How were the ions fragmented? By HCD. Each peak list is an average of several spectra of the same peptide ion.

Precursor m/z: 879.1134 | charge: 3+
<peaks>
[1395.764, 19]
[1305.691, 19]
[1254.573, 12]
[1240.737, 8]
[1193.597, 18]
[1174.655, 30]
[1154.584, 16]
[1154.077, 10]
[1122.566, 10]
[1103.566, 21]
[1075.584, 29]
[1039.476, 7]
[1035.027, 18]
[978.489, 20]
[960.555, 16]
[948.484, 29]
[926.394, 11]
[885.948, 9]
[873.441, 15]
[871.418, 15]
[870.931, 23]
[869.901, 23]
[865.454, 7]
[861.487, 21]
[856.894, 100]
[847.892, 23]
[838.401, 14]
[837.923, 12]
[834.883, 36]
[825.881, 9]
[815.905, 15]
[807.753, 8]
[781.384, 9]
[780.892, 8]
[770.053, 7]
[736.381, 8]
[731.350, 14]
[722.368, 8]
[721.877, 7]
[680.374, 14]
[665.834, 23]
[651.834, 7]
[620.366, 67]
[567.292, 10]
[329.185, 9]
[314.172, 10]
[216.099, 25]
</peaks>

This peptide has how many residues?
The peptide is 25 residues long.

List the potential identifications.
SQLTHINAAGEAHMVDVSAKAETVR (confidence 0.99)

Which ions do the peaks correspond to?
| m/z | ion |
|---|---|
| 861.487 | y8+ |
| 960.555 | y9+ |
| 1075.584 | y10+ |
| 1174.655 | y11+ |
| 1305.691 | y12+ |
| 721.877 | y13++ |
| 885.948 | y17++ |
| 978.489 | y19++ |
| 1035.027 | y20++ |
| 1103.566 | y21++ |
| 1154.077 | y22++ |
| 216.099 | b2+ |
| 329.185 | b3+ |
| 567.292 | b5+ |
| 680.374 | b6+ |
| 865.454 | b8+ |
| 1122.566 | b11+ |
| 1193.597 | b12+ |
| 665.834 | b13++ |
| 731.350 | b14++ |
| 780.892 | b15++ |
| 838.401 | b16++ |
| 873.441 | precursor-NH3+++ |
| 314.172 | int VDV |
| 722.368 | y13++ M+1 |
| 781.384 | b15++ M+1 |
| 1154.584 | y22++ M+1 |

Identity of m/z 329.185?
m/z 329.185 is b3+: the first 3 residues (SQL), charge 1+.

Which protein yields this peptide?
Cyclic pyranopterin monophosphate synthase (moaC, P0A738), residues 2 to 26.

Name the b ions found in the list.
b2, b3, b5, b6, b8, b11, b12, b13, b14, b15 and b16.